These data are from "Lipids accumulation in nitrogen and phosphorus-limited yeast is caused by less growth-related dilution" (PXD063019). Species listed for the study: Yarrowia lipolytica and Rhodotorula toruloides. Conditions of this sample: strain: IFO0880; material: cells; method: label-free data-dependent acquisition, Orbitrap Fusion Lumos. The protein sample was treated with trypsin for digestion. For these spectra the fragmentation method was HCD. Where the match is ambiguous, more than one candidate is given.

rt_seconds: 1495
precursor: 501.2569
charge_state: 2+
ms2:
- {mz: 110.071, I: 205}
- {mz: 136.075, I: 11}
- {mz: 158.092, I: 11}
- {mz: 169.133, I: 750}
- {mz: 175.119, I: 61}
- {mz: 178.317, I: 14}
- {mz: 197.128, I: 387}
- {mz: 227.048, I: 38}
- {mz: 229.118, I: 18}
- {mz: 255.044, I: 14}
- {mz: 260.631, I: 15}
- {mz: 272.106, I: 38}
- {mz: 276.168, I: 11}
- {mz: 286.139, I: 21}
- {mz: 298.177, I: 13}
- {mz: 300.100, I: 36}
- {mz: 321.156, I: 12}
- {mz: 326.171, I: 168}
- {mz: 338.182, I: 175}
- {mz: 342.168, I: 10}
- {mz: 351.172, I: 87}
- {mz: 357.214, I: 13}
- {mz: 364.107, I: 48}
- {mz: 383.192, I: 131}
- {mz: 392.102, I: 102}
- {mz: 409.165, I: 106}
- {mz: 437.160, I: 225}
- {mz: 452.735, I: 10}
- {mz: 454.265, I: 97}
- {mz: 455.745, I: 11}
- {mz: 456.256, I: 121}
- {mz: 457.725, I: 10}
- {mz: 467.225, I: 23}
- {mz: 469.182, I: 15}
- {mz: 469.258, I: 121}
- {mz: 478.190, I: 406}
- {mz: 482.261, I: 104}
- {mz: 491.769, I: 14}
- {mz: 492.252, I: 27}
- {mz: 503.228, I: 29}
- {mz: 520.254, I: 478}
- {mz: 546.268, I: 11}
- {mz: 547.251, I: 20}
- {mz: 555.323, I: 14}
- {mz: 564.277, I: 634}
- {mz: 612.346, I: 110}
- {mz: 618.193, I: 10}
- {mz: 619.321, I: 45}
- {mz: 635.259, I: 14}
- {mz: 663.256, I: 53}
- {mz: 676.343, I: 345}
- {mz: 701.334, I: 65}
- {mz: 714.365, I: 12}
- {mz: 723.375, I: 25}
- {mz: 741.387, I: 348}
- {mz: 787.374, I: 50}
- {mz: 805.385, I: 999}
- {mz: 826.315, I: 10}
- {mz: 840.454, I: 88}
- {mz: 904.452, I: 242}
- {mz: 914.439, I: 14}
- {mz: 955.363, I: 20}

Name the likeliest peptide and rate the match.
PVEGVPM(+15.99)TR (good)

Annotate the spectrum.
y1-NH3+ (158.092); a2+ (169.133); y1+ (175.119); b2+ (197.128); int. VE (229.118); y4++ (260.631); y2+ (276.168); int. VEG (286.139); a3+ (298.177); b3+ (326.171); b4+ (383.192); y8++ (452.735); a5+ (454.265); y4-CH4SO+ (456.256); prec-CH4SO++ (469.258); b5+ (482.261); prec-H2O++ (492.252); y4-NH3+ (503.228); y4+ (520.254); y5-CH4SO+ (555.323); y6-CH4SO+ (612.346); y5+ (619.321); y6+ (676.343); y7-CH4SO+ (741.387); y7-H2O+ (787.374); y7+ (805.385); y8-CH4SO+ (840.454); y8+ (904.452)

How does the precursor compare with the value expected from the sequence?
The m/z calculates to 501.2579, so the error is -1.9 ppm.

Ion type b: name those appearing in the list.
b2, b3, b4 and b5.

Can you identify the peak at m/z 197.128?
m/z 197.128 represents b2+, namely the first 2 residues (PV), charge 1+.

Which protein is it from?
Plasma membrane ATPase (Rt10032_c17g5871, A0A511KQR0, Rhodotorula toruloides), residues 942 to 950; it is shared, with other genes numbering 2.